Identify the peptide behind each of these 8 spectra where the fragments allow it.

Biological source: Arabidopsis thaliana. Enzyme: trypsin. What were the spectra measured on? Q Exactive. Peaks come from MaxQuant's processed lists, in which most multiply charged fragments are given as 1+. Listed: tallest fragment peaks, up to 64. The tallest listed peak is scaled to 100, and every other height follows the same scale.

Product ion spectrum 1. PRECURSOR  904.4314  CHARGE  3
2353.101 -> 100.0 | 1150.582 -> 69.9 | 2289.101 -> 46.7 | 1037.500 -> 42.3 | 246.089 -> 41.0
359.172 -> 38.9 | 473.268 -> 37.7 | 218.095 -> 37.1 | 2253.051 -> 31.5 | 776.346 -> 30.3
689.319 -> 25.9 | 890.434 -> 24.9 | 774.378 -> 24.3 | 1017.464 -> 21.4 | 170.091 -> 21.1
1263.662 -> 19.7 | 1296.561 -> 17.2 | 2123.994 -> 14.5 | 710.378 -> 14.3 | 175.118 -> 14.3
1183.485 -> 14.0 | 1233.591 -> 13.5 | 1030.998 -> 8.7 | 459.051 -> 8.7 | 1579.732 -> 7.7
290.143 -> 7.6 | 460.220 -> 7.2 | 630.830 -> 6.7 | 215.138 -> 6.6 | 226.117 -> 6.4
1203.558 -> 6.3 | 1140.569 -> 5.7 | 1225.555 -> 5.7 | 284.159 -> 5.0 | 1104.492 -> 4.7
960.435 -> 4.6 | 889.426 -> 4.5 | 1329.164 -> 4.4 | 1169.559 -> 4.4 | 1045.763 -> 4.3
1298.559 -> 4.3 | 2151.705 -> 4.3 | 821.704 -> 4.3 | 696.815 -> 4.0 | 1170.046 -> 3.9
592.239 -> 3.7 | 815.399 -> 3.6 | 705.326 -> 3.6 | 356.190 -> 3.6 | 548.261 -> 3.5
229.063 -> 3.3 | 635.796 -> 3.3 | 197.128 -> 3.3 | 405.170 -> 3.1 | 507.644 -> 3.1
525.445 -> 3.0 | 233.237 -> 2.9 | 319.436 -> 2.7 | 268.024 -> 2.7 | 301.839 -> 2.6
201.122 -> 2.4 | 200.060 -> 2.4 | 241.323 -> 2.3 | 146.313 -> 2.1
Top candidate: NMITGAAQMDGAILVVSGADGPM[+15.9949]PQTK with a sodium ion in place of a proton (+21.982 Da); the site is not settled, 40%
Annotated peaks: 473.268 [y4] | 774.378 [y7 +GPM[+15.9949]] | 960.435 [y9 +AD] | 1017.464 [y10 +G] | 1104.492 [y11 +S] | 1203.558 [y12 +V] | 2123.994 [y21] | 2353.101 [y24 +TGA] | 1233.591 [y25(2+) +I] | 246.089 [b2 +NM] | 359.172 [b3 +I] | 460.220 [b4 +T] | 1183.485 [b12] | 1296.561 [b13 +I] | 710.378 [y7-64] | 2289.101 [y24-64] | 229.063 [b2-17] | 218.095 [a2] | 197.128 [internal IT-18] | 215.138 [internal IT] | 226.117 [internal PQ]

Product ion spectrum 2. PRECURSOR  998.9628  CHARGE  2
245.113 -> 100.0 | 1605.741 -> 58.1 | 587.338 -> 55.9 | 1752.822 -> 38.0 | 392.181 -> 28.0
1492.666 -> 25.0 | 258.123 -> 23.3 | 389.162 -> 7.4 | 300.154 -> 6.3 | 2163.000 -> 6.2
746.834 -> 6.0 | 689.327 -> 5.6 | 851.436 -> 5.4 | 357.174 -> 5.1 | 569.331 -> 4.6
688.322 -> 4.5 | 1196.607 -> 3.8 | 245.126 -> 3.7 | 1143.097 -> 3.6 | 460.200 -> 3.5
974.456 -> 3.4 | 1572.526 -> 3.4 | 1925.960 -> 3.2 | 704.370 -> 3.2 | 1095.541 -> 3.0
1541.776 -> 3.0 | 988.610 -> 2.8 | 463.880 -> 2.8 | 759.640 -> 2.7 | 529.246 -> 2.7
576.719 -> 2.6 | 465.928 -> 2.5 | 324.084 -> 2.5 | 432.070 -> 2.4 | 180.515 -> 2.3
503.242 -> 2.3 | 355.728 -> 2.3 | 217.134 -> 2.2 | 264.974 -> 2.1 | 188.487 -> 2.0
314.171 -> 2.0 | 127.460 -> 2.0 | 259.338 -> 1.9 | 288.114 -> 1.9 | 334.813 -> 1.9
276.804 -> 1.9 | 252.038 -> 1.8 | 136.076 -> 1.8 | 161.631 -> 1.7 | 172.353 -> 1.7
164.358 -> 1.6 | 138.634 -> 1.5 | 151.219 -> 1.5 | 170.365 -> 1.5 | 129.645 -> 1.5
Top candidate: AWMAAQDQPHENLIFPE, 90%
Precursor mass error: -1.9 ppm
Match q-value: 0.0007
Annotated peaks: 245.113 [y2 +PE] | 392.181 [y3 +F] | 1095.541 [y9] | 258.123 [b2 +AW] | 389.162 [b3 +M] | 460.200 [b4 +A] | 1492.666 [b13] | 746.834 [b13(2+)] | 1605.741 [b14 +I] | 1752.822 [b15 +F] | 217.134 [internal FP-28] | 245.126 [internal FP] | 357.174 [internal ENL] | 704.370 [internal PHENLI]

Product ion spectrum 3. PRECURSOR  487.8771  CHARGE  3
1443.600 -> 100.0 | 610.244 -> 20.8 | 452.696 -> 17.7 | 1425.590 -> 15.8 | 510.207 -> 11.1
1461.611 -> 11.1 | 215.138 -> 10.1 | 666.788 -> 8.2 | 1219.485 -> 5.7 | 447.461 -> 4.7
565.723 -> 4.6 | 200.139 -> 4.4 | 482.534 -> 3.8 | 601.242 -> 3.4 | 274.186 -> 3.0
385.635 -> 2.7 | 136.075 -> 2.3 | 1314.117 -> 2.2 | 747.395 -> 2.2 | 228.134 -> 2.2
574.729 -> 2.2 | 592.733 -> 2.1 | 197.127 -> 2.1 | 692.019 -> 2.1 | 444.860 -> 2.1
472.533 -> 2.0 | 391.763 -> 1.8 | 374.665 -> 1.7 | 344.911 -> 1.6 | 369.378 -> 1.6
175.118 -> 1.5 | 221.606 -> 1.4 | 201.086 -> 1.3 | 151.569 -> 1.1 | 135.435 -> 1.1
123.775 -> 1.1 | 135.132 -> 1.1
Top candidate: ELAEDGYSGVEVR and a calcium ion in place of two protons (+37.947 Da), position not fixed by the fragments, 90%
Annotated peaks: 175.118 [y1 +R] | 274.186 [y2 +V] | 452.696 [y8(2+)] | 510.207 [y9(2+) +D] | 574.729 [y10(2+) +E] | 1219.485 [y11 +A] | 610.244 [y11(2+)] | 666.788 [y12(2+) +L] | 444.860 [y12(3+)] | 565.723 [y10-18(2+)] | 601.242 [y11-18(2+)] | 215.138 [a2] | 1461.611 [prec] | 136.075 [imm(Y)]

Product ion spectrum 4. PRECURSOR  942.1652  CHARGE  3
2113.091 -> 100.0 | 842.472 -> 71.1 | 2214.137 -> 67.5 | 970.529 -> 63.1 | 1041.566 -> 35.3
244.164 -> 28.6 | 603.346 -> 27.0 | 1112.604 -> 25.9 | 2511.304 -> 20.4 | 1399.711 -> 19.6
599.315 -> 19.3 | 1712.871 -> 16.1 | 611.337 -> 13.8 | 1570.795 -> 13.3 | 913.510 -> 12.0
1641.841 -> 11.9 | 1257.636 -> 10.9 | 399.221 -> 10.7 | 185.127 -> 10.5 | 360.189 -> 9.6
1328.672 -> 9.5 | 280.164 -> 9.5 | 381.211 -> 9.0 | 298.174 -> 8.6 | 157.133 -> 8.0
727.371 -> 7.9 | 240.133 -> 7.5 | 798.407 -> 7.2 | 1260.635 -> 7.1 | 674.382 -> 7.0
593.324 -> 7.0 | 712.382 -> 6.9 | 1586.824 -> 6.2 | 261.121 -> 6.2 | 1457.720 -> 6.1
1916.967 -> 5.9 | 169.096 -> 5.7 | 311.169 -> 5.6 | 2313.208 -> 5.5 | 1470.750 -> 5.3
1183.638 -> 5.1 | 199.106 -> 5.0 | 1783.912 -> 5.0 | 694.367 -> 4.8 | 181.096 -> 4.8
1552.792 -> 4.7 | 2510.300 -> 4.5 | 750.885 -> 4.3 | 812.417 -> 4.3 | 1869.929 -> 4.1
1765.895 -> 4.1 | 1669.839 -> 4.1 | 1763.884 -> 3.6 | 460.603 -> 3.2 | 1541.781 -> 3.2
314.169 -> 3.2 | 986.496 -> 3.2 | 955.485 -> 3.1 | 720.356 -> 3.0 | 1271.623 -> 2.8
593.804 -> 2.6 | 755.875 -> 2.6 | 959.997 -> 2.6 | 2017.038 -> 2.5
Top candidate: not identified

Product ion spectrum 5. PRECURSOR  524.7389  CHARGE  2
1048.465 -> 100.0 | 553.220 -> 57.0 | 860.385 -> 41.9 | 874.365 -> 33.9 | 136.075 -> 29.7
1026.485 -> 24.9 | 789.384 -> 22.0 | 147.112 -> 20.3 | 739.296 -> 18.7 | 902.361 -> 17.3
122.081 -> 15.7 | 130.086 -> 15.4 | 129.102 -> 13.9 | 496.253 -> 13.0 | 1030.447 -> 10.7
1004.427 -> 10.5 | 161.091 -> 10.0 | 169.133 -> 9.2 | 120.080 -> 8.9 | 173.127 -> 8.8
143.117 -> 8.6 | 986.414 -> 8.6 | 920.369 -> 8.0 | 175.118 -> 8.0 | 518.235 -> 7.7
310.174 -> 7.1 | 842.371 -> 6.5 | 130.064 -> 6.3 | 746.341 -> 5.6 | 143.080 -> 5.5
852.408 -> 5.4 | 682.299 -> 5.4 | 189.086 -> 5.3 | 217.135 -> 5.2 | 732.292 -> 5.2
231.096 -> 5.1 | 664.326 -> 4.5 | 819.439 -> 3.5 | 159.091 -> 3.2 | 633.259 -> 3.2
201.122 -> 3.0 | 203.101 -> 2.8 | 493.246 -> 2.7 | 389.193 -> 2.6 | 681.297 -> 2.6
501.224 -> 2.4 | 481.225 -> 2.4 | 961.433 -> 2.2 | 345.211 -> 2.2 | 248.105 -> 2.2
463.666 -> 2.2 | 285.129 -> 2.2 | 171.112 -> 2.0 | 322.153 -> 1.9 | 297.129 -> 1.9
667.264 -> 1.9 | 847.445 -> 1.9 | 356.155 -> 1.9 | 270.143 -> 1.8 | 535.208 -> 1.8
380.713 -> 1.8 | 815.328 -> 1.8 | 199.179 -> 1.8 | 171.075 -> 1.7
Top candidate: STNLDWYK plus a sodium ion in place of a proton (+21.982 Da), site not determined, 90%
Annotated peaks: 147.112 [y1 +K] | 310.174 [y2 +Y] | 496.253 [y3 +W] | 633.259 [y4 +D[+21.9819]] | 746.341 [y5 +L] | 860.385 [y6 +N] | 961.433 [y7 +T] | 481.225 [y7(2+)] | 189.086 [b2 +ST] | 553.220 [b5 +NLD[+21.9819]] | 739.296 [b6 +W] | 902.361 [b7 +Y] | 129.102 [y1-18] | 130.086 [y1-17] | 842.371 [y6-18] | 171.075 [b2-18] | 535.208 [b5-18] | 161.091 [a2] | 874.365 [a7] | 1048.465 [prec] | 136.075 [imm(Y)] | 159.091 [imm(W)]

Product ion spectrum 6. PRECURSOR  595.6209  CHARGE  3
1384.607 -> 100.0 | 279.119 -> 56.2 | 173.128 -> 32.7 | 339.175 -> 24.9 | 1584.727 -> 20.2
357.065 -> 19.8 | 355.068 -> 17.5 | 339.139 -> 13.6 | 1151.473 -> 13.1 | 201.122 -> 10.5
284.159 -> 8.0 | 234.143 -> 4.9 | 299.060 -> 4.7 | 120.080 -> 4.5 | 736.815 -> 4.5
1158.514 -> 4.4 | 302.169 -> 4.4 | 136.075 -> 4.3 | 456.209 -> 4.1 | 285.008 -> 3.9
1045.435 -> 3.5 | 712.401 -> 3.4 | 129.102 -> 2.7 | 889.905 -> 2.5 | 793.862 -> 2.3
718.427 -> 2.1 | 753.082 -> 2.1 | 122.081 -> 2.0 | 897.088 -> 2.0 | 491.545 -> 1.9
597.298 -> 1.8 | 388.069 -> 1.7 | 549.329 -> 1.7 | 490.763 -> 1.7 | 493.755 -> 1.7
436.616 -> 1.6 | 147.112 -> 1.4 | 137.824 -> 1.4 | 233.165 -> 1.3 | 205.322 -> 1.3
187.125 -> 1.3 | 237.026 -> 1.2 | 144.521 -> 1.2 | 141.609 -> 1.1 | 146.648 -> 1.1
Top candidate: SLTVPELTQQMWDSK with a sodium ion in place of a proton (+21.982 Da); the site is not settled, 90%
Annotated peaks: 147.112 [y1 +K] | 234.143 [y2 +S] | 279.119 [y4(2+) +WD[+21.9819]] | 1045.435 [y8] | 1158.514 [y9 +L] | 1384.607 [y11 +PE] | 1584.727 [y13 +TV] | 201.122 [b2 +SL] | 302.169 [b3 +T] | 129.102 [y1-18] | 284.159 [b3-18] | 173.128 [a2]

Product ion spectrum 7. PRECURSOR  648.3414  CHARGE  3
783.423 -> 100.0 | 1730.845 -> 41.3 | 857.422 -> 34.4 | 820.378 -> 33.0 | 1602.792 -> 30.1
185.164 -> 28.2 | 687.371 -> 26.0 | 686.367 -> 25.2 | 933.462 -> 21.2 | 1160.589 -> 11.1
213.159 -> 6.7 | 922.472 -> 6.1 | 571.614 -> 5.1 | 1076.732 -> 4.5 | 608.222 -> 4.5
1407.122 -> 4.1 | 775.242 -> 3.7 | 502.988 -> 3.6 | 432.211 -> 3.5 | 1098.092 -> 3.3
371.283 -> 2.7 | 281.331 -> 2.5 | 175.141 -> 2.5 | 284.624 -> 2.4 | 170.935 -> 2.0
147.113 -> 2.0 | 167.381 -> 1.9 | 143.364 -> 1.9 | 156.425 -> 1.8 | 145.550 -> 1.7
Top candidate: VLQNDIDLLNPPAELEK with a sodium ion in place of a proton (+21.982 Da); the site is not settled, 90%
Annotated peaks: 147.113 [y1 +K] | 686.367 [y6] | 783.423 [y7 +P] | 687.371 [y12(2+)] | 1602.792 [y14 +ND] | 1730.845 [y15 +Q] | 922.472 [y16(2+) +L] | 213.159 [b2 +VL] | 820.378 [b7] | 933.462 [b8 +L] | 1160.589 [b10 +LN] | 857.422 [y15-17(2+)] | 185.164 [a2]

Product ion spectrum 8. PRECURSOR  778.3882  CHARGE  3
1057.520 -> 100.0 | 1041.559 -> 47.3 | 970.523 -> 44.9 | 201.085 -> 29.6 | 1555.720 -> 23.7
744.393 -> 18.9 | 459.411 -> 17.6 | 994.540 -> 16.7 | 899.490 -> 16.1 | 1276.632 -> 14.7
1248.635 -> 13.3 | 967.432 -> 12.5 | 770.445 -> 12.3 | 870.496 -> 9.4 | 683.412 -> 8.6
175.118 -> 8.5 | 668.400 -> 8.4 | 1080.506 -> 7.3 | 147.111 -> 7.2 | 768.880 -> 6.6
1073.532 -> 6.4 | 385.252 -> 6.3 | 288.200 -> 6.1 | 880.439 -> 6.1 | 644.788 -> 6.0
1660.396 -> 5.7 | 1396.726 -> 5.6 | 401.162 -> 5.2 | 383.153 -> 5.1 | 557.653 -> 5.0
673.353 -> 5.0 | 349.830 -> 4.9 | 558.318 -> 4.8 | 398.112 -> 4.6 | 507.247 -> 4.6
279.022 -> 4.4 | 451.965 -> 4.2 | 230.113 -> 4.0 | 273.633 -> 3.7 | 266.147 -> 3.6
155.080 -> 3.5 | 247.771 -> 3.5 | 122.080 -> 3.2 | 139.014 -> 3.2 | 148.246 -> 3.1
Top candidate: STATNVEIELPVPTDASNPTVR + a sodium ion in place of a proton (+21.982 Da) (site open), 40%
Annotated peaks: 175.118 [y1 +R] | 673.353 [y6] | 744.393 [y7 +A] | 1057.520 [y10 +PTD] | 880.439 [y16(2+)] | 967.432 [b9] | 1080.506 [b10 +L] | 1276.632 [b12 +PV] | 1248.635 [a12]